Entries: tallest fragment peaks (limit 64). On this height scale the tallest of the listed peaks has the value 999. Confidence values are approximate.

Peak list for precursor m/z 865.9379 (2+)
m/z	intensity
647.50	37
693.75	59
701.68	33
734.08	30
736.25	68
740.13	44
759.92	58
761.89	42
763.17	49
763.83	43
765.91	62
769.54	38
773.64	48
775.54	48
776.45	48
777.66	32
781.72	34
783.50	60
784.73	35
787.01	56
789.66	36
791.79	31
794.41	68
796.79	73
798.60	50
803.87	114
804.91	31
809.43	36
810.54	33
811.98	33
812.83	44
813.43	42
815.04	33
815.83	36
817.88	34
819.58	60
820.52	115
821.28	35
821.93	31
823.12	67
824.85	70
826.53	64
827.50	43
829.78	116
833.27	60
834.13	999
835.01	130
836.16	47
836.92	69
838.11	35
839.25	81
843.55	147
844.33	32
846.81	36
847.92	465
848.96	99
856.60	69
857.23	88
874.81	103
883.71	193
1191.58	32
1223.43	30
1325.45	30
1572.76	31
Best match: (tmtpro)-TTASTQM(ox)NVQSSR
Reliability: uncertain, 60%
Ion assignments:
ion	m/z
b4-H2O	647.50
y7-NH3	820.52
parent-H2O²⁺	857.23

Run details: The origin of the sample is Homo sapiens. Sample conditions: strain: neuroblastoma cell line expressing inducible ALK-BirA*; material: cells; extract: streptavidin pull-down of biotinylated proteins. The digestion used trypsin. Measured on Orbitrap Fusion Lumos (CID). MS2 resolution: low (0.5 m/z tolerance).